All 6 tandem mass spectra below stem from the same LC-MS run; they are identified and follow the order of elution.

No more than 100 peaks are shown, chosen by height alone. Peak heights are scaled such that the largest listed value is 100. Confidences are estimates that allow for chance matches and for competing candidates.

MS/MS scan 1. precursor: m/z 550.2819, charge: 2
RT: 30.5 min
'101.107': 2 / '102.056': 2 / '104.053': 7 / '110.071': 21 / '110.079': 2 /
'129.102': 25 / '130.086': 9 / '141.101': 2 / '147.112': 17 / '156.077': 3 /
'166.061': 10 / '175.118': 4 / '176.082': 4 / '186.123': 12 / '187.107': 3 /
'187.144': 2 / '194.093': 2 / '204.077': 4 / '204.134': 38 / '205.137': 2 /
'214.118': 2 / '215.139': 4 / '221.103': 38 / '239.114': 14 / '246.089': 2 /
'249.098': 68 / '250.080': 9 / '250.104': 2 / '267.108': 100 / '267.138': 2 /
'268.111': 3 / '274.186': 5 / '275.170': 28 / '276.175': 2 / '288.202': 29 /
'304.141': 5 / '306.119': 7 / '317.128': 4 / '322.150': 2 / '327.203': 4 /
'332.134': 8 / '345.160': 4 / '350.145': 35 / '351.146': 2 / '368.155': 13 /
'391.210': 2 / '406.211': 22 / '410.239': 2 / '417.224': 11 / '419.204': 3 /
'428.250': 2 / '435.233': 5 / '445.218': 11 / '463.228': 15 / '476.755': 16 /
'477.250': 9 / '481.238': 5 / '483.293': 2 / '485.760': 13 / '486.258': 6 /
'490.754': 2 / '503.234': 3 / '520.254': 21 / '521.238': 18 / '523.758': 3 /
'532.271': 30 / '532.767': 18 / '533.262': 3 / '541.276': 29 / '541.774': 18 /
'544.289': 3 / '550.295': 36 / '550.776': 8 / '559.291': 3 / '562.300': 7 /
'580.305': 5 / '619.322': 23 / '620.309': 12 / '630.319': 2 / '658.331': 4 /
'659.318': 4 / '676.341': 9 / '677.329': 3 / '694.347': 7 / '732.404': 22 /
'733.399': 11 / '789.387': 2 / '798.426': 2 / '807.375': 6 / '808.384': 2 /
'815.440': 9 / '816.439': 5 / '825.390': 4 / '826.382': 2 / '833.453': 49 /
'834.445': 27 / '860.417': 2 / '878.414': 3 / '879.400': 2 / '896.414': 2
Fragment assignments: y1 = 147.11; y2 = 204.13; y3 = 275.17; y4 = 406.21; y5 = 520.25; y6 = 619.32; y7 = 732.40; y8 = 833.45; y9^2 = 485.76; b2 = 267.11; b3 = 368.16; b4 = 481.24; b5 = 580.31; b6 = 694.35; b7 = 825.39; y1-H2O = 129.10; y1-NH3 = 130.09; y2-H2O = 186.12; y2-NH3 = 187.11; y8-H2O = 815.44; y9-H2O^2 = 476.76; y9-NH3^2 = 477.25; b2-H2O = 249.10; b3-H2O = 350.15; b4-H2O = 463.23; b5-H2O = 562.30; b6-H2O = 676.34; b6-NH3 = 677.33; b7-H2O = 807.38; b8-H2O = 878.41; b8-NH3 = 879.40; a1 = 102.06; a2 = 239.11; prec-H2O^2 = 541.28; internal TL-CO = 187.14; internal VN = 214.12; internal TL = 215.14; internal NM = 246.09; internal NMA = 317.13; internal LVN = 327.20; internal VNM = 345.16; internal TLVN = 428.25; immonium K = 101.11; immonium M = 104.05; immonium H = 110.07; y2 13C = 205.14; b2 13C = 268.11; y3 13C = 276.18; b3-H2O 13C = 351.15; y9^2 13C = 486.26; prec-H2O^2 13C = 541.77; b7-H2O 13C = 808.38; y8-H2O 13C = 816.44
Interpretation: EHTLVNMAGK, confident, 99%
Formula: C46H78N14O15S; Calculated mass: 1098.5492 Da; Protein match: carbonic anhydrase (AXG93_1865s1160, A0A176WG83); Protein's organism: Marchantia polymorpha

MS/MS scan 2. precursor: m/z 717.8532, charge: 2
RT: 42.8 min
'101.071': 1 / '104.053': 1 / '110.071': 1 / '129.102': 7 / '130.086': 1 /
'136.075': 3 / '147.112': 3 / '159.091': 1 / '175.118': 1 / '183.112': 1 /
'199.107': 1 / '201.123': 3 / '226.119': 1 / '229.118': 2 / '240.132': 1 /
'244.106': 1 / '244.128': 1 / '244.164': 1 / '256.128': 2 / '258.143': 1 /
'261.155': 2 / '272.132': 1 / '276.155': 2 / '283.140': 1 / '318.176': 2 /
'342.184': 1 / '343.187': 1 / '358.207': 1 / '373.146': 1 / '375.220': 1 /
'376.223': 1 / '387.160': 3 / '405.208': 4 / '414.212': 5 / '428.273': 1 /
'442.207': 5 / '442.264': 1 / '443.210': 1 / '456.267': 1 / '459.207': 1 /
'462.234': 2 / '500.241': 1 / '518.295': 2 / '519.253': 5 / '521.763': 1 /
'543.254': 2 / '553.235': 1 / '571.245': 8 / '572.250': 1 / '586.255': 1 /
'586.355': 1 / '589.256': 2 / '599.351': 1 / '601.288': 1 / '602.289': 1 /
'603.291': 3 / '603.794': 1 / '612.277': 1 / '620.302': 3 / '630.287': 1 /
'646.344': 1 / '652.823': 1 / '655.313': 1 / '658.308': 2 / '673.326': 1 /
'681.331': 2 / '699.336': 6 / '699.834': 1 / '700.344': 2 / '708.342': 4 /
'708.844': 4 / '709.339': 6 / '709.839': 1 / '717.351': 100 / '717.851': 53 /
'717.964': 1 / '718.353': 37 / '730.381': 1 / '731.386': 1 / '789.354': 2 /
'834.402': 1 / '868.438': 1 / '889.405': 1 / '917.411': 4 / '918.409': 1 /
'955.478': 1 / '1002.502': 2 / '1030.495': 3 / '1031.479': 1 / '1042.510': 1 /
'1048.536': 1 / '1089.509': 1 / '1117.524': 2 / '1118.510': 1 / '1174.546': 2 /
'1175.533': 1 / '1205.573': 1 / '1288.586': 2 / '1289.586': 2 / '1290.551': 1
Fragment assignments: y1 = 147.11; y2 = 261.16; y3 = 318.18; y4 = 405.21; y5 = 518.30; y6 = 646.34; y8 = 834.40; y10 = 1048.54; b2 = 272.13; b3 = 387.16; b4 = 500.24; b5 = 601.29; b6 = 658.31; b7 = 789.35; b8 = 917.41; b8^2 = 459.21; b9 = 1030.50; b10 = 1117.52; b11 = 1174.55; b12 = 1288.59; y1-H2O = 129.10; y1-NH3 = 130.09; y2-NH3 = 244.13; a9 = 1002.50; prec-H2O^2 = 708.84; prec-NH3^2 = 709.34; prec^2 = 717.85; internal LSG-H2O = 240.13; internal LSG = 258.14; immonium Q = 101.07; immonium M = 104.05; prec-NH3^2 13C = 709.84; prec^2 13C = 718.35; b8 13C = 918.41; b12 13C = 1289.59
Interpretation: RDDLTGMQLSGNK, confident, 99%
Formula: C57H99N19O22S; Calculated mass: 1433.6933 Da

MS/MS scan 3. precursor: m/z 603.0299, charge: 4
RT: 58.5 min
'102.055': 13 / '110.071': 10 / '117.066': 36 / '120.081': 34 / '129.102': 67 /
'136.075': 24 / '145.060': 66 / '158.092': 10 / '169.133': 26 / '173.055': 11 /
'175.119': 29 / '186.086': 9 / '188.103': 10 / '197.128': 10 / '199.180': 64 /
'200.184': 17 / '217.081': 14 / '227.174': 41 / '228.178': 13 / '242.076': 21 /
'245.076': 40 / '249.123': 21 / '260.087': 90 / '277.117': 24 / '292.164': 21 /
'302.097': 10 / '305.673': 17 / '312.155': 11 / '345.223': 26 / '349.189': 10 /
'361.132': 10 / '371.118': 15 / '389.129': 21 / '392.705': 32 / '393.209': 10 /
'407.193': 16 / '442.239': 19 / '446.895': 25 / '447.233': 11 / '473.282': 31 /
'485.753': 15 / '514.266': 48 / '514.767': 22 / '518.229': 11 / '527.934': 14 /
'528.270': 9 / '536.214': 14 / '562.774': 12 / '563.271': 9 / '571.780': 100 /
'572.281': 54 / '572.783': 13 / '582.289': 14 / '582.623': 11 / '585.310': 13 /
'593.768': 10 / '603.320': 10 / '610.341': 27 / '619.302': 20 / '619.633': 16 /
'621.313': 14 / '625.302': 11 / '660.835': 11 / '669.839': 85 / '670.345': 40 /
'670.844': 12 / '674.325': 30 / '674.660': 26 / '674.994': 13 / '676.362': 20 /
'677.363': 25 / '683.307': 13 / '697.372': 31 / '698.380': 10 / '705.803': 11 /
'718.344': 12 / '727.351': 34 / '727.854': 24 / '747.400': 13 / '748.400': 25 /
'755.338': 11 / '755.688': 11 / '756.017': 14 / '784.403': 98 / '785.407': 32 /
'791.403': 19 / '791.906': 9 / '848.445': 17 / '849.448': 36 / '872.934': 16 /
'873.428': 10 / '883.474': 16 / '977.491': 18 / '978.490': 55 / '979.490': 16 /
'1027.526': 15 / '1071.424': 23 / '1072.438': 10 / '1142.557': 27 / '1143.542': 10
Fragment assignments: y1 = 175.12; y3 = 345.22; y4 = 473.28; y5 = 610.34; y5^2 = 305.67; y6 = 697.37; y6^2 = 349.19; y7 = 784.40; y7^2 = 392.71; y8 = 883.47; y8^2 = 442.24; y9^2 = 485.75; y10 = 1027.53; y10^2 = 514.27; y11 = 1142.56; y11^2 = 571.78; y12^2 = 621.31; y13^2 = 669.84; y13^3 = 446.90; y14^2 = 727.35; y15^2 = 791.40; y15^3 = 527.93; y16^2 = 872.93; y16^3 = 582.29; y17^3 = 625.30; y18^3 = 674.33; y20^3 = 755.69; b2 = 145.06; b3 = 260.09; b4 = 389.13; b9 = 1071.42; b9^2 = 536.21; y1-NH3 = 158.09; y11-H2O^2 = 562.77; y13-H2O^2 = 660.84; y14-H2O^2 = 718.34; b3-H2O = 242.08; b4-H2O = 371.12; a2 = 117.07; a4 = 361.13; internal PV-CO = 169.13; internal GD = 173.06; internal QG = 186.09; internal PV = 197.13; internal DE-CO = 217.08; internal DE = 245.08; internal EF-CO = 249.12; internal EF = 277.12; internal YK = 292.16; internal GDE = 302.10; internal DPV = 312.16; internal YKD = 407.19; immonium E = 102.06; immonium H = 110.07; immonium F = 120.08; immonium Y = 136.08; y7^2 13C = 393.21; y13^3 13C = 447.23; y10^2 13C = 514.77; y15^3 13C = 528.27; y11-H2O^2 13C = 563.27; y11^2 13C = 572.28; y11^2 13C2 = 572.78; y16^3 13C = 582.62; y13^2 13C = 670.35; y13^2 13C2 = 670.84; y18^3 13C = 674.66; y18^3 13C2 = 674.99; y6 13C = 698.38; y14^2 13C = 727.85; y20^3 13C = 756.02; y7 13C = 785.41; y15^2 13C = 791.91; y16^2 13C = 873.43
Interpretation: SGDEFEYKDPVDGSVSSHQGIR, confident, 99%
Formula: C102H153N29O39; Calculated mass: 2408.0880 Da

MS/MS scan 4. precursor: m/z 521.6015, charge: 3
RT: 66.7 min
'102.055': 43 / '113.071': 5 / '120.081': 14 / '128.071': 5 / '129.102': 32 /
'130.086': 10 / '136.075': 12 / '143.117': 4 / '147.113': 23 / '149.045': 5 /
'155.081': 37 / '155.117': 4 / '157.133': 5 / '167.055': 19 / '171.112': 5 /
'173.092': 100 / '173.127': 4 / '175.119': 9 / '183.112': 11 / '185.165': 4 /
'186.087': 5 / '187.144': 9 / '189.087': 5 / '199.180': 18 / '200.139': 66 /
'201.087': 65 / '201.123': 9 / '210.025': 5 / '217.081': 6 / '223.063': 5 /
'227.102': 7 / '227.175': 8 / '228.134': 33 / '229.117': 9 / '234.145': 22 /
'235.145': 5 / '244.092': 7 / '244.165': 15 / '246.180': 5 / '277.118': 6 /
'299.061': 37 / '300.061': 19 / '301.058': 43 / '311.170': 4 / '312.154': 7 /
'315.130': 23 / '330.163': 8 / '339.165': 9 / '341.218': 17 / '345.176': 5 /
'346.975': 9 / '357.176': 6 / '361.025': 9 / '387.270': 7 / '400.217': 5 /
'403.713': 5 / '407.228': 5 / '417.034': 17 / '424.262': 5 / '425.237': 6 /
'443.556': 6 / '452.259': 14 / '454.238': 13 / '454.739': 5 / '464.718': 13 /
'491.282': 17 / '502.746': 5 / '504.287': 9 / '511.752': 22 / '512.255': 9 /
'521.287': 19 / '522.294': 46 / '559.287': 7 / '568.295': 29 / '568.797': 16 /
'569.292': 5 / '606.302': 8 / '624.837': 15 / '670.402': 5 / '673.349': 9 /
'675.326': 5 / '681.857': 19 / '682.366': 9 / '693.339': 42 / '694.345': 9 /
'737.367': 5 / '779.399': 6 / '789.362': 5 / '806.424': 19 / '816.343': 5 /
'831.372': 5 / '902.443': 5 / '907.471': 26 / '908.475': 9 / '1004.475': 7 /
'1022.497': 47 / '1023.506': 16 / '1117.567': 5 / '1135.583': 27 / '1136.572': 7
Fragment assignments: y1 = 147.11; y2 = 234.15; y4 = 491.28; y5 = 606.30; y6 = 693.34; y7 = 806.42; y7^2 = 403.71; y8 = 907.47; y8^2 = 454.24; y9 = 1022.50; y9^2 = 511.75; y10 = 1135.58; y10^2 = 568.30; y11^2 = 624.84; y12^2 = 681.86; b2 = 201.09; b3 = 315.13; y1-H2O = 129.10; y1-NH3 = 130.09; y3-H2O = 345.18; y6-H2O = 675.33; y9-H2O^2 = 502.75; y10-H2O = 1117.57; y10-H2O^2 = 559.29; y12-NH3^2 = 673.35; y13-H2O^2 = 737.37; a2 = 173.09; internal LS-CO = 173.13; internal LS-H2O = 183.11; internal DT-CO = 189.09; internal LL-CO = 199.18; internal NL-CO = 200.14; internal LS = 201.12; internal DT = 217.08; internal LL = 227.18; internal NL = 228.13; internal LD = 229.12; internal EN = 244.09; internal LDT-H2O = 312.15; internal LDT = 330.16; internal ENL-H2O = 339.17; internal NLL = 341.22; internal ENL = 357.18; immonium E = 102.06; y8^2 13C = 454.74; y9^2 13C = 512.26; y10^2 13C = 568.80; y6 13C = 694.35; y8 13C = 908.48; y9 13C = 1023.51
Interpretation: AENLLDTLSDKESK, confident, 99%
Formula: C65H111N17O27; Calculated mass: 1561.7835 Da; Protein match: Auxin transport protein BIG (AXG93_4324s1370, A0A176VZX8); Protein's organism: Marchantia polymorpha

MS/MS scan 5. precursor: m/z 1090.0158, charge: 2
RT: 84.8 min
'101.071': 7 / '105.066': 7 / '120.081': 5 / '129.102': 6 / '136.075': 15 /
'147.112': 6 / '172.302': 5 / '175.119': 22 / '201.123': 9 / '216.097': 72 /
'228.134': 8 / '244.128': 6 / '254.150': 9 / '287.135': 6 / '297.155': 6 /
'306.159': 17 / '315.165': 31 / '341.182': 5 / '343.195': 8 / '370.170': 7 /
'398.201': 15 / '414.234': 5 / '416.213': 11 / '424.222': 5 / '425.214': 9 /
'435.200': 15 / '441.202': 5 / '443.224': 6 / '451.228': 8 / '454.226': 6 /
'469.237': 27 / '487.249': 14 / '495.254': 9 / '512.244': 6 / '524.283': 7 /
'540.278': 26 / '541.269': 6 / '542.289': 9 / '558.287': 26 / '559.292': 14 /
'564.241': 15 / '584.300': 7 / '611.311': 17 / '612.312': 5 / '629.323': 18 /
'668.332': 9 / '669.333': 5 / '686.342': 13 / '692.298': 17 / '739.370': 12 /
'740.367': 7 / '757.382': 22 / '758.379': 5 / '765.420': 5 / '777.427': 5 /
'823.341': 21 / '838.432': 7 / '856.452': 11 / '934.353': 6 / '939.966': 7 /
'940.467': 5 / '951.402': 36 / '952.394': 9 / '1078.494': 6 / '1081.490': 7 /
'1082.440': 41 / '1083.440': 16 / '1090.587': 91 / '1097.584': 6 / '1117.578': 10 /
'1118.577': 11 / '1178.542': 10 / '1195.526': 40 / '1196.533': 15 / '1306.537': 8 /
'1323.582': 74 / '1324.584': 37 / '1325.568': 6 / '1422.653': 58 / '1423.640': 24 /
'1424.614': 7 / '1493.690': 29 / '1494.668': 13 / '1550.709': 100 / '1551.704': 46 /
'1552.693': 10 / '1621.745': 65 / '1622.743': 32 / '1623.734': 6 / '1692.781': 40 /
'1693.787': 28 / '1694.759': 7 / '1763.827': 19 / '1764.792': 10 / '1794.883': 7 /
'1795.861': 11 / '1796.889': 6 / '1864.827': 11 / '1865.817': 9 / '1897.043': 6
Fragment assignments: y1 = 175.12; y2 = 306.16; y3 = 435.20; y4 = 564.24; y5 = 692.30; y6 = 823.34; y7 = 951.40; y8 = 1082.44; y9 = 1195.53; y10 = 1323.58; y11 = 1422.65; y12 = 1493.69; y13 = 1550.71; y14 = 1621.75; y15 = 1692.78; y16 = 1763.83; b2 = 216.10; b3 = 315.17; b4 = 416.21; b5 = 487.25; b6 = 558.29; b7 = 629.32; b8 = 686.34; b9 = 757.38; b10 = 856.45; b12 = 1097.58; b3-H2O = 297.16; b4-H2O = 398.20; b5-H2O = 469.24; b6-H2O = 540.28; b7-H2O = 611.31; b8-H2O = 668.33; b9-H2O = 739.37; b10-H2O = 838.43; internal VT = 201.12; internal QV = 228.13; internal TAA = 244.13; internal VTAA = 343.20; immonium Q = 101.07; b6 13C = 559.29; b7-H2O 13C = 612.31; b8-H2O 13C = 669.33; b9-H2O 13C = 740.37; b9 13C = 758.38; y8 13C = 1083.44; y9 13C = 1196.53; y10 13C = 1324.58; y13 13C = 1551.70; y14 13C = 1622.74; y14 13C2 = 1623.73; y15 13C = 1693.79
Interpretation: SQVTAAAGAVQLMQMQEEMR, confident, 99%
Formula: C88H151N27O31S3; Calculated mass: 2178.0231 Da; Protein match: J domain-containing protein (AXG93_684s1160, A0A176W703); Protein's organism: Marchantia polymorpha

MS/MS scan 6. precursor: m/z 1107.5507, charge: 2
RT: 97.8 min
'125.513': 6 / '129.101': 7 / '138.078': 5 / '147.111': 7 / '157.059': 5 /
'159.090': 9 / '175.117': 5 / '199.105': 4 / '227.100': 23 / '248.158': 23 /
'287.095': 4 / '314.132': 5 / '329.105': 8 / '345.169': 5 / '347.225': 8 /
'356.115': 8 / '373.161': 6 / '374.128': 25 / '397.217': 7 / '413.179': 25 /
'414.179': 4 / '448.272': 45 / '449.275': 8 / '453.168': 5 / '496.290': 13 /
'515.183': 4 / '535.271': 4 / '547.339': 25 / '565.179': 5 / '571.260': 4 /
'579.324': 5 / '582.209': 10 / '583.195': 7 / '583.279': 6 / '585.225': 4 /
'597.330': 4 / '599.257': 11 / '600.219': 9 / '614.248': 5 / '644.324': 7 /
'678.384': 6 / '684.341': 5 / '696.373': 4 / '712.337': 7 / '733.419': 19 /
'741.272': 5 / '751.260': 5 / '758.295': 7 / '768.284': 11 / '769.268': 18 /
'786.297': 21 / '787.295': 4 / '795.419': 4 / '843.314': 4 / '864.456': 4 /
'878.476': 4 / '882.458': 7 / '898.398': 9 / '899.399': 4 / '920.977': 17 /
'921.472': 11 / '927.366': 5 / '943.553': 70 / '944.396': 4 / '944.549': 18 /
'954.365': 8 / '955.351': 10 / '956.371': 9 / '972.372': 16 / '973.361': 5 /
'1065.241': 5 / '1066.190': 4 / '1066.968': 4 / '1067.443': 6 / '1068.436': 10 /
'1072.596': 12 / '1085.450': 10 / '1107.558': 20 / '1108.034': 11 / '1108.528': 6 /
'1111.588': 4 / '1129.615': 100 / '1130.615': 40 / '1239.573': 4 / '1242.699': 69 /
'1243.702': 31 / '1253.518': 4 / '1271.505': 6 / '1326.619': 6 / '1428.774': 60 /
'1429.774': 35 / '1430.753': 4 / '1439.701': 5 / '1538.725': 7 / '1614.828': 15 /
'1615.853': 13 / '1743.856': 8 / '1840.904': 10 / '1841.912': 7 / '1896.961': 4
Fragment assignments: y1 = 147.11; y2 = 248.16; y3 = 347.23; y4 = 448.27; y5 = 547.34; y6 = 733.42; y8 = 943.55; y9 = 1072.60; y10 = 1129.62; y11 = 1242.70; y12 = 1428.77; y15^2 = 920.98; b3 = 287.10; b4 = 374.13; b6 = 600.22; b7 = 786.30; b8 = 972.37; b9 = 1085.45; y1-H2O = 129.10; b4-H2O = 356.12; b5-H2O = 453.17; b6-H2O = 582.21; b6-NH3 = 583.20; b7-H2O = 768.28; b7-NH3 = 769.27; b8-H2O = 954.37; b8-NH3 = 955.35; b9-H2O = 1067.44; b9-NH3 = 1068.44; b11-H2O = 1253.52; internal PE-CO = 199.11; internal PE = 227.10; internal SPE = 314.13; internal WW-CO = 345.17; internal WW = 373.16; internal PLW = 397.22; internal PEW = 413.18; internal PLWV = 496.29; internal PLWVT = 597.33; internal PEWW = 599.26; internal PEWWL = 712.34; immonium W = 159.09; internal PEW 13C = 414.18; y4 13C = 449.28; b7 13C = 787.30; y15^2 13C = 921.47; y8 13C = 944.55; y10 13C = 1130.62; y11 13C = 1243.70; y12 13C = 1429.77
Interpretation: GDNSPEWWLGEPLWVTVTK, confident, 99%
Formula: C104H148N24O30; Calculated mass: 2213.0793 Da

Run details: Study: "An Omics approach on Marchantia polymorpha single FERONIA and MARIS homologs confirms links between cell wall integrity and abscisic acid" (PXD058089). Biological source: Marchantia polymorpha. The sample: run type: fraction series; material: thallus with rhizoids; pooled conditions: Tak-1, Tak-2, Mpfer-1, Mpmri-1; extract: strong cation exchange fractionation; fraction: SCX fraction 7. Proteins were proteolysed with trypsin. MS instrument: Q Exactive Plus | fragmentation: HCD.